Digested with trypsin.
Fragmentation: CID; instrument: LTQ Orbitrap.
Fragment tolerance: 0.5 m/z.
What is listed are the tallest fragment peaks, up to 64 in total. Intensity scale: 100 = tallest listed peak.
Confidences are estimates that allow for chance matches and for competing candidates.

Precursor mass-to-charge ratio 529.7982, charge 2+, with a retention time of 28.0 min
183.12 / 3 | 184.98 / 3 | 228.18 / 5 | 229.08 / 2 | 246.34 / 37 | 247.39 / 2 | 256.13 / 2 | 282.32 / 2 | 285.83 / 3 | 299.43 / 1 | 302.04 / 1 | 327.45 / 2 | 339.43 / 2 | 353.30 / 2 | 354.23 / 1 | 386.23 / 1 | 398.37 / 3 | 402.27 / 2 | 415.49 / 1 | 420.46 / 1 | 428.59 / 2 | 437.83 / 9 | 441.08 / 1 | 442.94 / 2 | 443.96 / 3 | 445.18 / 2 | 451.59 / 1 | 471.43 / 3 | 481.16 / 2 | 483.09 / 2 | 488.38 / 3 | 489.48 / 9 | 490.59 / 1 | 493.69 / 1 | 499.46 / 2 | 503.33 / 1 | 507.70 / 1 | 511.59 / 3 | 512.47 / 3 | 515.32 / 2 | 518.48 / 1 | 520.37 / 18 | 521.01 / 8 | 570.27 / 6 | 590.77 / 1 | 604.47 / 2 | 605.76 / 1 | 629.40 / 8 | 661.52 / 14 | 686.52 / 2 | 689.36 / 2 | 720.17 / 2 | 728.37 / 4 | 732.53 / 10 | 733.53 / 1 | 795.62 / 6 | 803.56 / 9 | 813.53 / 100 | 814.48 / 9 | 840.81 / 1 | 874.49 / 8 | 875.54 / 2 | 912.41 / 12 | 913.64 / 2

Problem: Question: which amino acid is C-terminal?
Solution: Lysine, K.

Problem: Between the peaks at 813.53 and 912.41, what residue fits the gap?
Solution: The peaks are 98.88 apart, matching valine (V) with residue mass 99.07.

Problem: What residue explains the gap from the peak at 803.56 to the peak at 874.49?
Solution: The residue mass of alanine (A) is 71.04, which matches the gap of 70.93.

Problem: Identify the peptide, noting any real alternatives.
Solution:
1. ALAAAGDKDVK 0.99

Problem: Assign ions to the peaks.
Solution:
246.34: y_2
398.37: b_5
402.27: y_8 2+
437.83: y_9 2+
471.43: y_4-H2O
489.48: y_4
490.59: y_4 13C
520.37: parent-H2O 2+
570.27: b_7
661.52: y_6
732.53: y_7
733.53: y_7 13C
795.62: b_9-H2O
803.56: y_8
813.53: b_9
814.48: b_9 13C
874.49: y_9
875.54: y_9 13C
912.41: b_10

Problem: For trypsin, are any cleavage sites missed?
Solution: 1: after K8.

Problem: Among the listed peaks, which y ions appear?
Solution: y2, y4, y6, y7, y8 and y9.

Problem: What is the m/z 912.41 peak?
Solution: For m/z 912.41, the assignment is b_10: the first 10 residues (ALAAAGDKDV), charge 1+.

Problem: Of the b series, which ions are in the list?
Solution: b5, b7, b9 and b10.